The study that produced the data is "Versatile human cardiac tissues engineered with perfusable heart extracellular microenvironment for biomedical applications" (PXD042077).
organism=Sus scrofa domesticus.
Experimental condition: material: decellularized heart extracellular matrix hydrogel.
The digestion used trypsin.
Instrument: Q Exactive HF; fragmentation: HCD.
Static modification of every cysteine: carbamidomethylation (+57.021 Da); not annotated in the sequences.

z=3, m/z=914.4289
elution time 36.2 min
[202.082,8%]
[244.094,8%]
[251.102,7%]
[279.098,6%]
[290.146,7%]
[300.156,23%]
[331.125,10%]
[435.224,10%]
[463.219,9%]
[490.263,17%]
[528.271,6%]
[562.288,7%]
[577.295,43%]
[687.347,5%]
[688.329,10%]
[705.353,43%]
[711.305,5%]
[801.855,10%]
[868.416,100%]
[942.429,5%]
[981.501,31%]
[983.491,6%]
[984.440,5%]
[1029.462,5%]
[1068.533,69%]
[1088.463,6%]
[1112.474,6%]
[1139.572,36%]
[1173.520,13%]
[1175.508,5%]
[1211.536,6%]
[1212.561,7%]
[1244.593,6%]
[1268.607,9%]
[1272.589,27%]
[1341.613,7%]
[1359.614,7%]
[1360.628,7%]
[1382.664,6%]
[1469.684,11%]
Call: ALDYVQDHSSGVSNEASLYQSSIDR
Reliability: 99%
Chemical formula: C115H177N33O45; Mass error: +2.6 ppm; Explained intensity: 93%; Residues whose order the peaks leave open: A1-D3, Q6-H8, S10-G11, S22-I23, D24-R25
Interpreted peaks: 202.082 (internal-SN), 244.094 (internal-QD), 251.102 (internal-DY-CO), 279.098 (internal-DY), 290.146 (y(2)), 300.156 (b(3)), 331.125 (internal-SNE), 435.224 (a(4)), 463.219 (b(4)), 490.263 (y(4)), 562.288 (b(5)), 577.295 (y(5)), 687.347 (y(6)-H2O), 688.329 (y(6)-NH3), 705.353 (y(6)), 801.855 (b(15)²⁺), 868.416 (y(7)), 942.429 (b(8)), 981.501 (y(8)), 1029.462 (b(9)), 1068.533 (y(9)), 1139.572 (y(10)), 1173.520 (b(11)), 1212.561 (y(22)-H2O²⁺), 1244.593 (a(12)), 1268.607 (y(11)), 1272.589 (b(12)), 1341.613 (b(13)-H2O), 1359.614 (b(13)), 1360.628 (b(13) iso1), 1382.664 (y(12)), 1469.684 (y(13))